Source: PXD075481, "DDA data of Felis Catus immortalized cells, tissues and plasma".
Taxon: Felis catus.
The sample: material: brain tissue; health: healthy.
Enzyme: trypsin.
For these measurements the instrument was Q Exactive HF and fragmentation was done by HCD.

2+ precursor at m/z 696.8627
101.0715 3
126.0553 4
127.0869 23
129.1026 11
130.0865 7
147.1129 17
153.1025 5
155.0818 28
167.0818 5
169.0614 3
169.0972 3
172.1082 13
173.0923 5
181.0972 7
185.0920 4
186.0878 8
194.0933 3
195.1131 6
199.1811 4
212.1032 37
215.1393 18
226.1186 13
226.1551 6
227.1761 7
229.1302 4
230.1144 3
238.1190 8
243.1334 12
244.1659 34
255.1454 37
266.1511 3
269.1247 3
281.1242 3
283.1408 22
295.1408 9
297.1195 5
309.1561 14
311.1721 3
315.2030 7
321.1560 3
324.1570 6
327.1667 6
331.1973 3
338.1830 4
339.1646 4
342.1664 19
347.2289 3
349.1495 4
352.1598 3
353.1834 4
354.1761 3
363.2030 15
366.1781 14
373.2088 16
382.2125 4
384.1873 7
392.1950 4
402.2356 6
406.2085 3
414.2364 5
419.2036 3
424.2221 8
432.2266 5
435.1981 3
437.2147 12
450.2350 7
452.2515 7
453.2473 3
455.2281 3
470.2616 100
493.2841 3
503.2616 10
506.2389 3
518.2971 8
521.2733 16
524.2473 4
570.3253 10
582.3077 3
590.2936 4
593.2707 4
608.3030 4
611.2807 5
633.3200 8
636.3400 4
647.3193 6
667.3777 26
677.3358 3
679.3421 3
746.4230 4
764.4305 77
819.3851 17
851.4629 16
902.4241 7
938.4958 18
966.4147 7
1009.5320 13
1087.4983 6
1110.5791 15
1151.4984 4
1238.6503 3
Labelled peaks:
ion	m/z
y1+ +K	147.1129
y2+ +P	244.1659
y3+ +A	315.2030
y4+ +S	402.2356
y6+ +PA	570.3253
y7+ +P	667.3777
y8+ +P	764.4305
y9+ +S	851.4629
y10+ +S	938.4958
y11+ +A	1009.5320
y12+ +T	1110.5791
y14+ +GA	1238.6503
b2+ +GP	155.0818
b3+ +G	212.1032
b4+ +A	283.1408
b5+ +T	384.1873
b6+ +A	455.2281
y1-H2O+	129.1026
y1-NH3+	130.0865
y2-H2O+	226.1551
y8-H2O+	746.4230
y13-H2O++	582.3077
b3-H2O+	194.0933
b5-H2O+	366.1781
b6-H2O+	437.2147
b7-H2O+	524.2473
b8-H2O+	611.2807
a2+	127.0869
a4+	255.1454
SP-H2O internal	167.0818
PA internal	169.0972
AT internal	173.0923
SP internal	185.0920
PP internal	195.1131
PGA internal	226.1186
GAT internal	230.1144
PPA internal	266.1511
PGAT internal	327.1667
PPAS internal	353.1834
PPPA internal	363.2030
PPASA internal	424.2221
PPPAS internal	450.2350
PPPASA internal	521.2733
Peptide call: GPGATASSPPPASAPK
How sure: 99%
Alternative assignments: none in contention
Modified residues: none
Chemical formula: C60H97N17O21
Monoisotopic mass: 1391.7045 Da
Mass error: +4.6 ppm
Share of listed intensity explained: 56%
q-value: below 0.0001
Protein match: Neural cell adhesion molecule 1 (NCAM1, A0ABI7ZJP6)
Protein positions: 888-903
Taxon: Felis catus